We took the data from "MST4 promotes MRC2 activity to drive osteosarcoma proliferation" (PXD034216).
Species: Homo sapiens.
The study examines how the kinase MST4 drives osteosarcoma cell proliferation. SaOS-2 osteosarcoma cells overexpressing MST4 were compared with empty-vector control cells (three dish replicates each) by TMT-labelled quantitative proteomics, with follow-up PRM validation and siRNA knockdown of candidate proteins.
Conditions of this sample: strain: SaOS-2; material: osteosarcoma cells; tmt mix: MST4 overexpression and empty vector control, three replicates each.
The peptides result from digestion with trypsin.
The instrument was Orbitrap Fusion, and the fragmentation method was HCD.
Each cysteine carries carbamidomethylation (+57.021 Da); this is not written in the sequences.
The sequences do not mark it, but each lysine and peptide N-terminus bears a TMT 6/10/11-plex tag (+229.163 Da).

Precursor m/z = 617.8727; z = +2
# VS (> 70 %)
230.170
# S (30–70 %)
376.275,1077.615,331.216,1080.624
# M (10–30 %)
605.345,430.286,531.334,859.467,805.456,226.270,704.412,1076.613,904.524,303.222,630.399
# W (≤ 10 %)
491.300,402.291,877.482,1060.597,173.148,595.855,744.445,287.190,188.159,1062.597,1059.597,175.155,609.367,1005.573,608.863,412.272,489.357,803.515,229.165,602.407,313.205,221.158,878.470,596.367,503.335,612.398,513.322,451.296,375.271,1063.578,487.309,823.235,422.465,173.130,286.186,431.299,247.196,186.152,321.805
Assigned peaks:
m/z 230.170: tag ion
m/z 376.275: y1
m/z 331.216: b1
m/z 605.345: y3
m/z 430.286: b2
m/z 531.334: b3
m/z 859.467: b6
m/z 805.456: y5
m/z 704.412: y4
m/z 904.524: y6
m/z 303.222: a1
m/z 630.399: b4
m/z 491.300: y2
m/z 402.291: a2
m/z 744.445: b5
m/z 609.367: precursor-17(2+)
m/z 608.863: precursor-18(2+)
m/z 412.272: b2-18
m/z 602.407: a4
m/z 503.335: a3
m/z 612.398: b4-18
m/z 513.322: b3-18
Hits: {"TVTVNDK": 0.99}
Mods: only the fixed ones; Elemental formula: C48[13C]8H97N11[15N]2O17; Calculated monoisotopic mass: 1233.7334 Da; Error: -2.1 ppm; Intensity explained: 64%; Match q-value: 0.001; Source protein: Unconventional myosin-IXb (MYO9B, Q13459); Residues: 458-464; Taxon: Homo sapiens; Order not shown by the fragments: none